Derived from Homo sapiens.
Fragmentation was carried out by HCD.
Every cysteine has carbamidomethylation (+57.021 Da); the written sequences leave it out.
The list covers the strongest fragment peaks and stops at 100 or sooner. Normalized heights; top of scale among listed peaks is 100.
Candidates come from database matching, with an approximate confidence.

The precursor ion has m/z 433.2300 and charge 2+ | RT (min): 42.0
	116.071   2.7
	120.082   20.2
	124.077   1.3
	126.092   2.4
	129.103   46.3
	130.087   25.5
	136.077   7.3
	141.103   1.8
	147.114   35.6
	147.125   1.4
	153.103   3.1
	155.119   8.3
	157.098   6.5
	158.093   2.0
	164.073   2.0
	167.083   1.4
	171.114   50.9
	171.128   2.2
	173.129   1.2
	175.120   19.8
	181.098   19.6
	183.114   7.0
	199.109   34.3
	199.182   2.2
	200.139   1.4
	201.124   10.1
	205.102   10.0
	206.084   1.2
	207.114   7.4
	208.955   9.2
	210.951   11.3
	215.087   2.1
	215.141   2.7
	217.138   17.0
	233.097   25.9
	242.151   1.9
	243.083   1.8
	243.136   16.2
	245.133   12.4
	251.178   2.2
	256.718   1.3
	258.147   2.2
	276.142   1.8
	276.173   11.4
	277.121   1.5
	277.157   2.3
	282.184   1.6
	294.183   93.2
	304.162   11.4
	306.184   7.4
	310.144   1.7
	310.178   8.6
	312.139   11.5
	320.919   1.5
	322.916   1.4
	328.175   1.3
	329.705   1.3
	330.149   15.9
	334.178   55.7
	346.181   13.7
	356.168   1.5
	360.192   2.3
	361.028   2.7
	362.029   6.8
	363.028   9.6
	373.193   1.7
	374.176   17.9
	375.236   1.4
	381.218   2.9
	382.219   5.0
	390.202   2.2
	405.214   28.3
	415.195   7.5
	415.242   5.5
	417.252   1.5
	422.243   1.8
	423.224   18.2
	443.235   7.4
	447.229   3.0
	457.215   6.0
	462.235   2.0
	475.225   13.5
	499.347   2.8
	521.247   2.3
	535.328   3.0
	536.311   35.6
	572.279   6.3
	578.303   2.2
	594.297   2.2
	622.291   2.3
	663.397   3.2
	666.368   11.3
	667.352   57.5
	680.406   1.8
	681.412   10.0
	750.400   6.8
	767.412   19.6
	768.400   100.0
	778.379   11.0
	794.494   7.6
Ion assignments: 120.082 imm. F, 129.103 y1-H2O, 130.087 y1-NH3, 147.114 y1, 171.114 a2, 181.098 b2-H2O, 199.109 b2, 205.102 int. TM-CO, 215.087 int. TM-H2O, 215.141 int. LQ(deam)-CO, 217.138 int. ML-CO, 233.097 int. TM, 243.136 int. LQ(deam), 245.133 int. ML, 276.173 y2-H2O, 277.121 int. Q(deam)F, 277.157 y2-NH3, 294.183 y2, 312.139 b3-H2O, 330.149 b3, 334.178 y5++, 346.181 int. TML, 374.176 int. MLQ(deam), 390.202 int. LQ(deam)F, 405.214 y3-H2O, 415.242 a4, 423.224 y3, 443.235 b4, 475.225 int. TMLQ(deam), 521.247 int. MLQ(deam)F, 536.311 y4, 572.279 b5, 667.352 y5, 768.400 y6
Possible identities:
#1 PTMLQ(deam)FK | confident, 99%
Chemical formula: C40H64N8O11S; Error: +4.5 ppm; Explained intensity: 73%; Bond coverage: 6 of 6; Protein: Cingulin (CGN, Q9P2M7); Residues: 287-293; Species: Homo sapiens; Measured neutral mass: 864.445 Da